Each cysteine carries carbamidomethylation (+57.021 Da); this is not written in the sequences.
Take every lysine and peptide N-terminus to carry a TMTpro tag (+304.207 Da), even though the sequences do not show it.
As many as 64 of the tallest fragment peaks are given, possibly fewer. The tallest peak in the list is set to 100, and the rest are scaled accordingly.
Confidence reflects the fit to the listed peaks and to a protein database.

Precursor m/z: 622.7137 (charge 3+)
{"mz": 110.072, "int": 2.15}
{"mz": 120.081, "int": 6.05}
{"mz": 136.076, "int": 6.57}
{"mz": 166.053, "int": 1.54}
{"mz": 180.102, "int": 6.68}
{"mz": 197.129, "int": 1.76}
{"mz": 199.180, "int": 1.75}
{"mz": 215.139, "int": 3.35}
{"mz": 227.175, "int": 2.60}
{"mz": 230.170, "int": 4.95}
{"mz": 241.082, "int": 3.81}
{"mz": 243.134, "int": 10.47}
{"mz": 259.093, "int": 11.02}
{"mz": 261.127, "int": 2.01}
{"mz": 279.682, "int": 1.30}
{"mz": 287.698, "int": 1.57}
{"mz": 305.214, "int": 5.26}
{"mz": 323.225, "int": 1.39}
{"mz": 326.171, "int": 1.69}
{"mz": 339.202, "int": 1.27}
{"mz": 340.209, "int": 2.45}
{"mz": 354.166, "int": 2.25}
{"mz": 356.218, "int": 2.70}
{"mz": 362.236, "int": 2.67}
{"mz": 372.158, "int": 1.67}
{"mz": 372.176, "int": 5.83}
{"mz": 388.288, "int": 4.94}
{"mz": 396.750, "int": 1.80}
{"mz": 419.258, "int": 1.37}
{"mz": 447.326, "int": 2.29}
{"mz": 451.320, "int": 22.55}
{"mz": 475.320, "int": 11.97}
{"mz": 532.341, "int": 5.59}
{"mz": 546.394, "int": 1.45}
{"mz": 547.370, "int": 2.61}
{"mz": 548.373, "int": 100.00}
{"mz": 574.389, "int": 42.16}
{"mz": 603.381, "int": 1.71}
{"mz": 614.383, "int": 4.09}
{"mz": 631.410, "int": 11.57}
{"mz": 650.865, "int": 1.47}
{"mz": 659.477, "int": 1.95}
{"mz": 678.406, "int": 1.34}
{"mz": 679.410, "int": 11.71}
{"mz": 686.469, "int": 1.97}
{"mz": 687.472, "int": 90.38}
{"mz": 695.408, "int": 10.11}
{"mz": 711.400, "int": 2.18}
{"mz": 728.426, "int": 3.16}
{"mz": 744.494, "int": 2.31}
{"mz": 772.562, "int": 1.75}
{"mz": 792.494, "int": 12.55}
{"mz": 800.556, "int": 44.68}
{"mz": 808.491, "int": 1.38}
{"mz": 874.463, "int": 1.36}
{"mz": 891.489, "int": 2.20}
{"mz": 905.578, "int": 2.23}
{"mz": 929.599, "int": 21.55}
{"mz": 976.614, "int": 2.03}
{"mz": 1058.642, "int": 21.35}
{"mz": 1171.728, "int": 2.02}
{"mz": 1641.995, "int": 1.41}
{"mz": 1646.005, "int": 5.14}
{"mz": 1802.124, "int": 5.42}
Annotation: 199.180 internal LL-CO, 215.139 internal LE-CO, 227.175 internal LL, 241.082 internal EE-H2O, 243.134 internal LE, 259.093 internal EE, 261.127 internal LM[Oxidation], 305.214 intact tag, 354.166 internal LEE-H2O, 356.218 internal LLE, 362.236 b1, 372.176 internal LEE, 447.326 a2, 451.320 y1, 475.320 b2, 546.394 a3, 548.373 y2, 574.389 b3, 631.410 y3-CH4SO, 659.477 a4, 687.472 b4, 695.408 y3, 744.494 y4-CH4SO, 772.562 a5, 800.556 b5, 808.491 y4, 929.599 b6, 1058.642 b7, 1171.728 b8
Rank 1: GIVLLEELM[Oxidation]PK (very strong)
Calculated mass: 1865.1193 Da | Precursor error: -0.0 ppm | Backbone bonds with an ion: 10 of 10 | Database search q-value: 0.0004 | Protein: Mitochondrial fission 1 protein (FIS1, A0A9F2R4C5) | Species: Python bivittatus | Neutral mass: 1865.119 Da | Order not fixed by the main ion series: none

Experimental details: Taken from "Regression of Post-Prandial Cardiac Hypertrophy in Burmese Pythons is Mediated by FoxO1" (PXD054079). Derived from Python bivittatus. The sample: material: heart ventricle tissue; mixed: pooled feeding timepoints (TMT multiplex). Enzyme used for proteolysis: trypsin. Acquisition instrument: Q Exactive HF-X. Processing: isotope clusters collapsed and converted to charge 1; other peaks left as measured.